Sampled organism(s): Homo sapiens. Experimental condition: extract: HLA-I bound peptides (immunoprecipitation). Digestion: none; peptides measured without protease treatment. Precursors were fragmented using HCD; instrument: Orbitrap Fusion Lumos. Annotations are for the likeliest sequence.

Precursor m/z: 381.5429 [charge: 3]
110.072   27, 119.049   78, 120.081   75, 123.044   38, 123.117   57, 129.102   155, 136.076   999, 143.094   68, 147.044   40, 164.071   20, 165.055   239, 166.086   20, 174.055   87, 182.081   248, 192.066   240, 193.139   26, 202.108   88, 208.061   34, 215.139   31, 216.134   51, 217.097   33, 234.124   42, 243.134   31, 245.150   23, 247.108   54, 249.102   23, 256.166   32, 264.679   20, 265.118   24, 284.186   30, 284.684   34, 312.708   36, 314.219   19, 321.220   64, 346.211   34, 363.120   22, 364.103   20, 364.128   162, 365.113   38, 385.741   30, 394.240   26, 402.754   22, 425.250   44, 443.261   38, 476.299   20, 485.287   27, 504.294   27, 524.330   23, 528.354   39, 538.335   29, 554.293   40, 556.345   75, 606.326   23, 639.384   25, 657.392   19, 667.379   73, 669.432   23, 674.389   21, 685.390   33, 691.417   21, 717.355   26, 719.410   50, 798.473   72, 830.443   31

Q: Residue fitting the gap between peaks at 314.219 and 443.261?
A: The residue mass of glutamate (E) is 129.043, which matches the gap of 129.042.

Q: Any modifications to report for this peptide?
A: The answer is no.

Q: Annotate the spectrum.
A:
m/z 136.076: immonium Y
m/z 164.071: y1-H2O
m/z 182.081: y1
m/z 314.219: b3
m/z 425.250: b4-H2O
m/z 443.261: b4
m/z 528.354: a5
m/z 538.335: b5-H2O
m/z 556.345: b5
m/z 669.432: b6
m/z 798.473: b7

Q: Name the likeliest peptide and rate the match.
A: {"KGKEIIEYY": "99%"}

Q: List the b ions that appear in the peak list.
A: b3, b4, b5, b6 and b7.

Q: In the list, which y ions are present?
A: y1.

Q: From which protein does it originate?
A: SEC14-like protein 1 (SEC14L1, Q92503), residues 158 to 166.